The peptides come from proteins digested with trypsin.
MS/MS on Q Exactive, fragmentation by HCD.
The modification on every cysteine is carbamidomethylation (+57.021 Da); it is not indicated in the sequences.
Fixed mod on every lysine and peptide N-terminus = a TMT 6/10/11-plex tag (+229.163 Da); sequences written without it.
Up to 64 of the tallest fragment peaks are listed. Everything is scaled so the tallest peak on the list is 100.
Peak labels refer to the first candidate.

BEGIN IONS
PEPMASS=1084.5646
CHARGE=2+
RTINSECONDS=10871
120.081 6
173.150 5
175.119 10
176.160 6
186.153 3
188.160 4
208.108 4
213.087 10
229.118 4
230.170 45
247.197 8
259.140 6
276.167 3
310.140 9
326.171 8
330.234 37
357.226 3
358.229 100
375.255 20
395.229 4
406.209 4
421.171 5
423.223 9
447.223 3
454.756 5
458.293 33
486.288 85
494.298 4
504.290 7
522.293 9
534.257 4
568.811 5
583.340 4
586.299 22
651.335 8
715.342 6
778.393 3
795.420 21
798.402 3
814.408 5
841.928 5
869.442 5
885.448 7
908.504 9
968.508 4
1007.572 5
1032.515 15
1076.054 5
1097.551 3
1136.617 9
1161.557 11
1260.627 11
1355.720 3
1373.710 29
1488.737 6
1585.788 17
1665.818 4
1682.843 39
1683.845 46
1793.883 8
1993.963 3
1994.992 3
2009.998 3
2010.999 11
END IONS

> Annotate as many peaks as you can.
{"175.119": "y1", "276.167": "y2", "586.299": "y4", "715.342": "y5", "814.408": "y6", "885.448": "y7", "1032.515": "y8", "1161.557": "y9", "1260.627": "y10", "1373.710": "y11", "1488.737": "y12", "1585.788": "y13", "1682.843": "y14", "841.928": "y14 2+", "358.229": "b1", "486.288": "b2", "583.340": "b3", "795.420": "b5", "908.504": "b6", "1007.572": "b7", "1136.617": "b8", "259.140": "y2-NH3", "406.209": "y3-NH3", "1665.818": "y14-NH3", "1793.883": "y15-NH3", "778.393": "b5-NH3", "330.234": "a1", "458.293": "a2", "1076.054": "precursor-NH3 2+", "213.087": "PD internal", "229.118": "DL internal", "310.140": "PPD internal", "326.171": "PDL internal", "423.223": "PPDL internal", "447.223": "VEFA internal", "522.293": "PPDLV internal", "651.335": "PPDLVE internal", "120.081": "immonium F", "230.170": "intact tag", "1683.845": "y14 13C"}

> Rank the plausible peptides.
1. QQPPDLVEFAVEYFTR, confident

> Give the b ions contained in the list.
b1, b2, b3, b5, b6, b7 and b8.

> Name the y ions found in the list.
y1, y2, y4, y5, y6, y7, y8, y9, y10, y11, y12, y13 and y14.

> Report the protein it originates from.
cAMP-dependent protein kinase type II-alpha regulatory subunit (PRKAR2A, P13861), residues 24 to 39.

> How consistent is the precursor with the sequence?
Computed m/z 1084.5649, giving -0.3 ppm error.